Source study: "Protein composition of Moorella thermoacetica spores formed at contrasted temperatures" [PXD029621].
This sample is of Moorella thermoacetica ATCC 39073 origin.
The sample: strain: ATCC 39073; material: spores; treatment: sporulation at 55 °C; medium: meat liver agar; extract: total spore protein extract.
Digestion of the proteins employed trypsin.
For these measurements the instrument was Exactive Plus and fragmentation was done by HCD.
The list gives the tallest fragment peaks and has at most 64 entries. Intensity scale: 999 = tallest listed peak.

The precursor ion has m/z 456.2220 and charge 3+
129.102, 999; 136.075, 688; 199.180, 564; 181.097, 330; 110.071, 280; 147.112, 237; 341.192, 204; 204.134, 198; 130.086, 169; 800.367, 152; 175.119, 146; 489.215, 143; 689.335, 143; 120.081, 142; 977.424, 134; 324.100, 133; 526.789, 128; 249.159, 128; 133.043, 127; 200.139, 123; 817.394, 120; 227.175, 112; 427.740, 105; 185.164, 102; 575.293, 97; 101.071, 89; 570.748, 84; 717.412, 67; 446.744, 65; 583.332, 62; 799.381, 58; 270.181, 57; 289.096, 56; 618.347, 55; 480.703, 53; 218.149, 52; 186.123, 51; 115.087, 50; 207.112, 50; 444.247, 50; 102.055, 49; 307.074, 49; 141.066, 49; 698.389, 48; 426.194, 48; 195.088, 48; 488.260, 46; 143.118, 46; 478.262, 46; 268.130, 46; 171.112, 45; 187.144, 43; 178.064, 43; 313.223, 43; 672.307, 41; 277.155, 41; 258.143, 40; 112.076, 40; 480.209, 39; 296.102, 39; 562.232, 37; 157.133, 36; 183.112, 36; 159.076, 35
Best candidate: IIYC[Carbamidomethyl]QNSFHGK
Chance of being right: 0.99
Modified residues: carbamidomethylation on C4
Formula: C61H91N17O17S
Calculated mass: 1365.6500 Da
Bond coverage: 9 of 10
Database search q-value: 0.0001
Order not shown by the fragments: none
Fragment ions: 101.07 Imm-Q, 110.07 Imm-H, 120.08 Imm-F, 129.10 y1-H2O, 130.09 y1-NH3, 133.04 Imm-C(cam), 136.08 Imm-Y, 147.11 y1, 186.12 y2-H2O, 195.09 int. HG, 199.18 a2, 204.13 y2, 227.18 b2, 249.16 int. IY-CO, 277.16 int. IY, 289.10 int. C[Carbamidomethyl]Q, 324.10 int. YC[Carbamidomethyl], 341.19 y3, 480.21 y8-H2O^2+, 480.70 y8-NH3^2+, 488.26 y4, 489.22 y8^2+, 562.23 y9-NH3^2+, 570.75 y9^2+, 575.29 y5, 672.31 y6-NH3, 689.34 y6, 799.38 y7-H2O, 800.37 y7-NH3, 817.39 y7, 977.42 y8